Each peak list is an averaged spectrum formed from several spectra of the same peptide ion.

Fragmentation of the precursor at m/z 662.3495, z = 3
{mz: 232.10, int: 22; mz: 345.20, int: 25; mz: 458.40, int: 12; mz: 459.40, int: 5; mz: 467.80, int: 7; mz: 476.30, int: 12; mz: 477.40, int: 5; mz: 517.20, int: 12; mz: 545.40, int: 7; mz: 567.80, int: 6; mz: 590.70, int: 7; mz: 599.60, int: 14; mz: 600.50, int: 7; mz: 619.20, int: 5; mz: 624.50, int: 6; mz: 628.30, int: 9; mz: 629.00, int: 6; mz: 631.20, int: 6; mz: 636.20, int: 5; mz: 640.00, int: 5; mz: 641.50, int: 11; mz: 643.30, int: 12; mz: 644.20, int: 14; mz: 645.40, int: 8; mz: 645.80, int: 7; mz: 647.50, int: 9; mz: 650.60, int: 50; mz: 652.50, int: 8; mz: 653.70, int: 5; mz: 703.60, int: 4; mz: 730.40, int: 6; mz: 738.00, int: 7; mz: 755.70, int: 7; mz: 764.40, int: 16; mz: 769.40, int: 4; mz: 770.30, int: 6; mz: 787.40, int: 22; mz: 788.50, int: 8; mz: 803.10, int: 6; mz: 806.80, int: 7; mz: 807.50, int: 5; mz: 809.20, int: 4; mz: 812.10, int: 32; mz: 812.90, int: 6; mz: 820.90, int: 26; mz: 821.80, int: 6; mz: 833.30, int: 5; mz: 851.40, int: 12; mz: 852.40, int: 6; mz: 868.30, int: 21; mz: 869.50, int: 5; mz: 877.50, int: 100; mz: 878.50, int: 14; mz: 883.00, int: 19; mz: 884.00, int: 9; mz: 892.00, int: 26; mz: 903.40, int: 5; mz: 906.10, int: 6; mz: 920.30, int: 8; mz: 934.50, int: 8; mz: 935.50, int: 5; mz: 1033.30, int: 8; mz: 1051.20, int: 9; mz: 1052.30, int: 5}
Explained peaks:
232.10	y_2+ +GR
345.20	y_3+ +I
458.40	y_4+ +I
545.40	y_5+ +S
730.40	y_7+ +AN
787.40	y_8+ +G
934.50	y_9+ +F
467.80	y_9++
567.80	y_11++ +SL
624.50	y_12++ +I
892.00	y_17++
851.40	b_8+
599.60	b_11++ +SLF
628.30	b_12++ +G
764.40	b_15++ +ANS
820.90	b_16++ +I
877.50	b_17++ +I
906.10	b_18++ +G
769.40	y_8-H2O+
883.00	y_17-H2O++
517.20	b_10-H2O++
812.10	b_16-H2O++
459.40	y_4+ M+1
788.50	y_8+ M+1
852.40	b_8+ M+1
935.50	y_9+ M+1
Proposed peptide: TTFSDSVISLFGANSIIGR
Estimated probability: 0.99
Molecular formula: C88H141N23O29; Calculated mass: 1984.0266 Da; Cleavages seen: 11 of 18; Protein: Superoxide dismutase [Cu-Zn] (sod1, P28758); Protein positions: 98-116; Taxon: Schizosaccharomyces pombe; Residues the ladder does not order: F3-V7, S9-L10, A13-N14

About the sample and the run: Taxon: Schizosaccharomyces pombe. Fragmented by CID. Fragment tolerance: 0.5 m/z.